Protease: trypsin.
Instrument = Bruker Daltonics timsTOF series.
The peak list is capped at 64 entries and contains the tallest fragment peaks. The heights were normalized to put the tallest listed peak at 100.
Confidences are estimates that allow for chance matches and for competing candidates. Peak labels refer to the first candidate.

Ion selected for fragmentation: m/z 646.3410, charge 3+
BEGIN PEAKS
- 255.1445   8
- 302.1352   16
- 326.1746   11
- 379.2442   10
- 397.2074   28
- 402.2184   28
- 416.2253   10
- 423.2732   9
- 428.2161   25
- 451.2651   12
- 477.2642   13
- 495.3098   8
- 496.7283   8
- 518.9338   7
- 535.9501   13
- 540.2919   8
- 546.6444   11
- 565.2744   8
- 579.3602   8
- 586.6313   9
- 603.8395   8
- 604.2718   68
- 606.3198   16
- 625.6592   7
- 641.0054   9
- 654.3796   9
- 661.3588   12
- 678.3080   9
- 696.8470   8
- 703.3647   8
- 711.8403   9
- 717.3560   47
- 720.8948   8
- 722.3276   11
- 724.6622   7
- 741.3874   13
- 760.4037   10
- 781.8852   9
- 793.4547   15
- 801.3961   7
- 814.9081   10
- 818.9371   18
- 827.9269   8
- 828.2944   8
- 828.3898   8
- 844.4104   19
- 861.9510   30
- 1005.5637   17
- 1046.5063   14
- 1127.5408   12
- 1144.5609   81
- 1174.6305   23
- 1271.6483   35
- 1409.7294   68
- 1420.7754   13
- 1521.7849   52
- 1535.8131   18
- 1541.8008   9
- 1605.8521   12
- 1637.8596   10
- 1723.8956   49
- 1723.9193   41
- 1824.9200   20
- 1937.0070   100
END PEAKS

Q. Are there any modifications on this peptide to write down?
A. No modification to report.

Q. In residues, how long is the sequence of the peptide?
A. The peptide has 17 residues.

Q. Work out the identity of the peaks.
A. y2 = 255.1445, y3 = 402.2184, y5 = 604.2718, y6 = 717.3560, y10 = 1144.5609, y12 = 1409.7294, b3 = 302.1352, b7 = 793.4547, b13 = 1420.7754, b14 = 1535.8131, y7-NH3 = 828.3898, y10-NH3 = 1127.5408, y12-NH3^2 = 696.8470, b4-H2O = 397.2074, p = 1937.0070, int LHK = 379.2442, int PTTQ = 428.2161, int SLLH = 451.2651

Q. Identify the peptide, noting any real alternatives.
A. DVSLLHKPTTQISDFHV - 99%

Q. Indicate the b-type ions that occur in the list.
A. b3, b7, b13 and b14.

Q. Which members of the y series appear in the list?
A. y2, y3, y5, y6, y10 and y12.